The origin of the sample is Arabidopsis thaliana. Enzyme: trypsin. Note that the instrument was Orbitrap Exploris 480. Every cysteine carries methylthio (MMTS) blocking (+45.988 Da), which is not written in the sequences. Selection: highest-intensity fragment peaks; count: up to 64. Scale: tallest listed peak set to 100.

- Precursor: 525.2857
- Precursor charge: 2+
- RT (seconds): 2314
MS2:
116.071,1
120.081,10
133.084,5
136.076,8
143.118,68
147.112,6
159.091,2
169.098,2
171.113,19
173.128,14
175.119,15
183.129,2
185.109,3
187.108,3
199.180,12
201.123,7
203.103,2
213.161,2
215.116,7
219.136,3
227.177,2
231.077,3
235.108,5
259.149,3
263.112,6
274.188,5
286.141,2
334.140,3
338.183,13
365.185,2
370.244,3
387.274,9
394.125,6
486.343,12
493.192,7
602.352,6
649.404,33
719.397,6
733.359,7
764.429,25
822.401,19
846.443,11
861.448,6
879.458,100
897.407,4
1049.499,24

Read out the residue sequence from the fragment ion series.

With a charge of 2+, the precursor at m/z 525.2857 amounts to 1048.557 Da as a neutral molecule.

From a start of water plus a proton (19.018), the y ions read from the C-terminal end:
y1 175.119: +156.101 = R
y2 274.188: +99.069 = V
y3 387.274: +113.086 = L/I
y4 486.343: +99.069 = V
y5 649.404: +163.061 = Y
y6 764.429: +115.025 = D
y7 879.458: +115.029 = D
Delta (MH+ - last y): 170.11 = possibly A + V, or G + L/I

b ions in order from the N-terminus, measured from a proton (1.007):
b2 171.113: +170.106 = possibly A + V, or G + L/I
b3 286.141: +115.028 = D

Reading, N- to C-terminus: (170.106 Da)DDYVLVR (unresolved stretches are given as masses). Leu and Ile weigh the same, so both are written L.

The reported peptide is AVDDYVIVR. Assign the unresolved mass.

AV weighs 170.106, for the gap of 170.106.
The whole peptide comes to 1048.555 Da, against 1048.557 measured.

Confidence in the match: secure
Peaks accounted for: immonium Y at 136.076, a2 at 143.118, b2 at 171.113, y1 at 175.119, internal VI at 213.161, y2 at 274.188, b3 at 286.141, y3-NH3 at 370.244, y3 at 387.274, internal DDY at 394.125, y4 at 486.343, internal VDDY at 493.192, y5 at 649.404, y6 at 764.429, y7-H2O at 861.448, y7 at 879.458